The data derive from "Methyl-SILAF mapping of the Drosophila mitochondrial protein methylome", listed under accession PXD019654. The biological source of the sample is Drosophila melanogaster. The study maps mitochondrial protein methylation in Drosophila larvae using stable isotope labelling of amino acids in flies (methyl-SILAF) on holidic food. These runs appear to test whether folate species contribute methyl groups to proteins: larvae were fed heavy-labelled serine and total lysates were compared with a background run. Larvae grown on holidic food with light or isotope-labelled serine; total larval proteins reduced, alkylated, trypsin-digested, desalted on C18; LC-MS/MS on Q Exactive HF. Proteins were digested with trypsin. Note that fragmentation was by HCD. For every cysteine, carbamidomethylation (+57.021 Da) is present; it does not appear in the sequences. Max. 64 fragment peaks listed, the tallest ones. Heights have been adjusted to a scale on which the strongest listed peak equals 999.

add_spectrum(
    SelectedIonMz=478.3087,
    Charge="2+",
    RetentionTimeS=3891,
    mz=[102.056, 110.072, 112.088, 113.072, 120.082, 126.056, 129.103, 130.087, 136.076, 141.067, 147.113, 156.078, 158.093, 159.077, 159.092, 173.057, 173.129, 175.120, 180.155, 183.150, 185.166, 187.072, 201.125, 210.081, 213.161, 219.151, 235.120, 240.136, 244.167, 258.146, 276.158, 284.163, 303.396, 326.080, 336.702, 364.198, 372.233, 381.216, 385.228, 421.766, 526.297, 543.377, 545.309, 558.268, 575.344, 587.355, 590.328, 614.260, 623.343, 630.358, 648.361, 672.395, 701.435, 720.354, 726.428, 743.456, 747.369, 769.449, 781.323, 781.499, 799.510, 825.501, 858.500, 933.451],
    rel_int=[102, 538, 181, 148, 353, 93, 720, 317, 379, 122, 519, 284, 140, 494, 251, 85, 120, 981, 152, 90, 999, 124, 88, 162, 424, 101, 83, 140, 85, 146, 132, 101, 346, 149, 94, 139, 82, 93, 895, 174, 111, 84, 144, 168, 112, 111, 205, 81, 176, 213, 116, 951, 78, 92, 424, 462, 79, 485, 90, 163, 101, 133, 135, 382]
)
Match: IVAEVLRR
Certainty: 0.95
Modifications: none | Molecular formula: C42H78N14O11 | Share of listed intensity explained: 28% | Cleavages seen: 4 of 7 | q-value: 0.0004 | From protein: aldehyde dehydrogenase (NAD(+)) (Aldh7A1, Q8SXQ1) | Protein positions: 231-238 | Protein's organism: Drosophila melanogaster
Fragment assignments:
102.06 → Imm-E
112.09 → Imm-R-NH3
158.09 → y1-NH3
175.12 → y1
185.17 → a2
213.16 → b2
372.23 → y6++
421.77 → y7++
543.38 → y4
726.43 → y6-NH3
743.46 → y6
781.50 → b7
825.50 → y7-NH3